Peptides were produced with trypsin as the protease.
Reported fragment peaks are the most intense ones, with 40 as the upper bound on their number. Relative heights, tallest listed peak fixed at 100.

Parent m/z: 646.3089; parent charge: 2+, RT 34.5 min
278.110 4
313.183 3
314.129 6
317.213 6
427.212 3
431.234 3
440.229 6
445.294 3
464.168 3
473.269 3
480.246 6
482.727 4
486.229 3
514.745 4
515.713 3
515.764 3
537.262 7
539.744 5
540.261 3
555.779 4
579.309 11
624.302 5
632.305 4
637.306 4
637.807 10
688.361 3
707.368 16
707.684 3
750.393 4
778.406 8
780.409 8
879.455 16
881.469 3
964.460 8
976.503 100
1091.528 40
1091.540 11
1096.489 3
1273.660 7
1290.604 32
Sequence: AEDPTAQFDGLK, confident
Modified residues: none
Mass error: -4.6 ppm
Explained intensity: 51%
Cleavages seen: 7 of 11
Specificity: one end was not made by the enzyme
Order taken from the database: A1-E2, F8-D9, G10-K12
Peaks accounted for: 317.213 = y3; 440.229 = y8^2; 480.246 = y9-NH3^2; 537.262 = y10-H2O^2; 579.309 = y5; 637.306 = p-H2O^2; 707.368 = y6; 778.406 = y7; 879.455 = y8; 976.503 = y9; 1091.540 = y10